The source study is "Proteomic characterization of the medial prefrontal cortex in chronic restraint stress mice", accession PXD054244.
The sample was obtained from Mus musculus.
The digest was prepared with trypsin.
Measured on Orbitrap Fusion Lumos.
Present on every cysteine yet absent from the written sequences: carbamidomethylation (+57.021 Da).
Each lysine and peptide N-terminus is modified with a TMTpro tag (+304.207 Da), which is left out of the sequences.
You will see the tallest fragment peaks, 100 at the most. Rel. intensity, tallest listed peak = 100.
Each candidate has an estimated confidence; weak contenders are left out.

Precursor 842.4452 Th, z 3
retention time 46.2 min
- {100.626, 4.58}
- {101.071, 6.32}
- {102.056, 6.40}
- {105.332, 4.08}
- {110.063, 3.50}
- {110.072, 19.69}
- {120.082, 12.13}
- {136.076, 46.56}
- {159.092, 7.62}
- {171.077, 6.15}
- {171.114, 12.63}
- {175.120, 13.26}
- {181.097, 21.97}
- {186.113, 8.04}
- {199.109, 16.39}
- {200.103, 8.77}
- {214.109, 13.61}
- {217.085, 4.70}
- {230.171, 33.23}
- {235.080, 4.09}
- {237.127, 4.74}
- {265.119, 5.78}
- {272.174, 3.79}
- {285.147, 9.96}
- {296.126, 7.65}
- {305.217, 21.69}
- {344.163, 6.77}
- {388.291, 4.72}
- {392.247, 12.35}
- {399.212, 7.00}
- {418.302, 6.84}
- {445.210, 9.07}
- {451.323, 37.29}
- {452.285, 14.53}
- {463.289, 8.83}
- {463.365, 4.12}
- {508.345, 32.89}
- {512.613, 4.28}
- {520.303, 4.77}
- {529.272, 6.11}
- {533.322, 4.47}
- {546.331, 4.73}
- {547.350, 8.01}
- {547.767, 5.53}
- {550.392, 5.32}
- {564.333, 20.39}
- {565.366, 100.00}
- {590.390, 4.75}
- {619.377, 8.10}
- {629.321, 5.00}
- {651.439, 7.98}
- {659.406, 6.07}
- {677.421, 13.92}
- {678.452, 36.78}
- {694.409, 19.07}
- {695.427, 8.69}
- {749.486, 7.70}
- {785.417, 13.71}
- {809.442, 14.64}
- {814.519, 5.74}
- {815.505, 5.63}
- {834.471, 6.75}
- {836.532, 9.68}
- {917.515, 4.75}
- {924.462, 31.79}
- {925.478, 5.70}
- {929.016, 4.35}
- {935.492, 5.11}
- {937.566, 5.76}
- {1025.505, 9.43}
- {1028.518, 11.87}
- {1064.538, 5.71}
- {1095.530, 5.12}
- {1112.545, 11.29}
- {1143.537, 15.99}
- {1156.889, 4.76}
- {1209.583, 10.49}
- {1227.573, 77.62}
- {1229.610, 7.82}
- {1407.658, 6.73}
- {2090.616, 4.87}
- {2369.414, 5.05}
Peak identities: 565.37 = b2+, 1227.57 = b8+, 136.08 = immonium Y, 451.32 = y1+, 678.45 = y4+, 508.35 = y2+, 924.46 = b5+, 181.10 = internal-PT-H2O, 305.22 = cleaved tag, 694.41 = b3+, 199.11 = internal-PT, 809.44 = b4+, 452.29 = b1+, 171.11 = internal-LG, 120.08 = immonium F, 1028.52 = y17-H2O++, 1112.55 = b7+, 1209.58 = b8-H2O+, 836.53 = y6+, 1025.51 = b6+, 547.35 = b2-H2O+, 749.49 = y5+, 1407.66 = b10-H2O+, 102.06 = immonium E, 265.12 = internal-TY, 937.57 = y7+, 217.09 = internal-DT
Peptide: FLEDDTSDPTYTSALGGK
Match confidence: probable, 90%
Alternatives: none
Chemical formula: C99[13C]14H175N21[15N]4O39
Matched intensity: 58%
From protein: Ephrin type-B receptor 2 (Ephb2, P54763)
Location: 770-787
Organism: Mus musculus
Stretches of unproven order: P9-Y11, L15-G16